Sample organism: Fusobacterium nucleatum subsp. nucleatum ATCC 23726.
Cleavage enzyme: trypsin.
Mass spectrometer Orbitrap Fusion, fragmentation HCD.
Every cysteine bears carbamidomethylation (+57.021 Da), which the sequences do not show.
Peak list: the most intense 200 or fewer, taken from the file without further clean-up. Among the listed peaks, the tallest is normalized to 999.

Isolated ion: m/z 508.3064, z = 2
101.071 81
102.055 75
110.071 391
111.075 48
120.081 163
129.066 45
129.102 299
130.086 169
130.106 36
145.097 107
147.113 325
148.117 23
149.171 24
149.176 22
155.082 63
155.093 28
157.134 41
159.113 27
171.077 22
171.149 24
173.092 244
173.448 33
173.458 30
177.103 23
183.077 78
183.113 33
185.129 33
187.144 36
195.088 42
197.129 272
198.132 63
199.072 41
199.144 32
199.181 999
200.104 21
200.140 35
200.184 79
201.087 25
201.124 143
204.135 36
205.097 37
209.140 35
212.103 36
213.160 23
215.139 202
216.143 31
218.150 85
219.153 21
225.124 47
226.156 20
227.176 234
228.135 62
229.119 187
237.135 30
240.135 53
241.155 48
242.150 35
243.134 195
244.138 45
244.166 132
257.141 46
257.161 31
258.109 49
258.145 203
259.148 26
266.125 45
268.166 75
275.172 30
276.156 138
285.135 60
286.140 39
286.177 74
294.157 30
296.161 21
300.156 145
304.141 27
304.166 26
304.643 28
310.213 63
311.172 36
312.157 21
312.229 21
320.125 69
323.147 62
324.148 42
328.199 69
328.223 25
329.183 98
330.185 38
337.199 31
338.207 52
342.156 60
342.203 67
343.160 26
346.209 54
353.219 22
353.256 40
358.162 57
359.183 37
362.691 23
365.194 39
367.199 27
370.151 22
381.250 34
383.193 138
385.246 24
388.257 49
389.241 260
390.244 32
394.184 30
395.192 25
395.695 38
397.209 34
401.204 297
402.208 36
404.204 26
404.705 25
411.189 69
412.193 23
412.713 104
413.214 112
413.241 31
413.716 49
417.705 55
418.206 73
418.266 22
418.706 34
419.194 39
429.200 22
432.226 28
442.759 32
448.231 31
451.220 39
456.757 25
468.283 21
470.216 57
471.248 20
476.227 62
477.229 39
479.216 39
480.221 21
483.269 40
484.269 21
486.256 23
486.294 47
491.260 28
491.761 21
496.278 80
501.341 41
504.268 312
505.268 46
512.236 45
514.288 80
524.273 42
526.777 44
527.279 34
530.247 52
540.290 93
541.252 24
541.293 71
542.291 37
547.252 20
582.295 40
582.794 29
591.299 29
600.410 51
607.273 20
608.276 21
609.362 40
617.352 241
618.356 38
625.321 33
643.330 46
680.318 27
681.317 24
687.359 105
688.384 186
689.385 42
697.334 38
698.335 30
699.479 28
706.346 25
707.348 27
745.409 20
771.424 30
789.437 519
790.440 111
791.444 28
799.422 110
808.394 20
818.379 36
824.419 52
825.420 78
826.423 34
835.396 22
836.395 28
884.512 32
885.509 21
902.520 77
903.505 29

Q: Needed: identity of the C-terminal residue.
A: K, that is, lysine.

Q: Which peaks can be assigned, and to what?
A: 147.113 is y1+; 276.156 is y2+; 389.241 is y3+; 504.268 is y4+; 617.352 is y5+; 688.384 is y6+; 789.437 is y7+; 902.520 is y8+; 227.176 is b2+; 328.223 is b3+; 129.102 is y1-H2O+; 130.086 is y1-NH3+; 258.145 is y2-H2O+; 486.256 is y4-H2O+; 771.424 is y7-H2O+; 884.512 is y8-H2O+; 442.759 is y8-H2O++; 310.213 is b3-H2O+; 381.250 is b4-H2O+; 609.362 is b6-H2O+; 199.181 is a2+; 268.166 is int. LTA-H2O; 286.177 is int. LTA; 300.156 is int. AID; 342.203 is int. IDL; 358.162 is int. DLE; 401.204 is int. TAID; 413.241 is int. AIDL; 471.248 is int. IDLE; 102.055 is immonium E; 130.106 is y1-H2O+ 13C; 148.117 is y1+ 13C; 200.184 is a2+ 13C; 259.148 is y2-H2O+ 13C; 390.244 is y3+ 13C; 402.208 is int. TAID 13C; 505.268 is y4+ 13C; 618.356 is y5+ 13C; 689.385 is y6+ 13C; 790.440 is y7+ 13C; 791.444 is y7+ 13C2; 885.509 is y8-H2O+ 13C

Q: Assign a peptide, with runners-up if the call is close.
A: LLTAIDLEK (99%)

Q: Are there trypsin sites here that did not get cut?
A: No.

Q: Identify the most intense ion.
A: m/z 199.181, ion a2+, the first 2 residues (LL), charge 1+, minus CO.

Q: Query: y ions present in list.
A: y1, y2, y3, y4, y5, y6, y7 and y8.

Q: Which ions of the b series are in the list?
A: b2 and b3.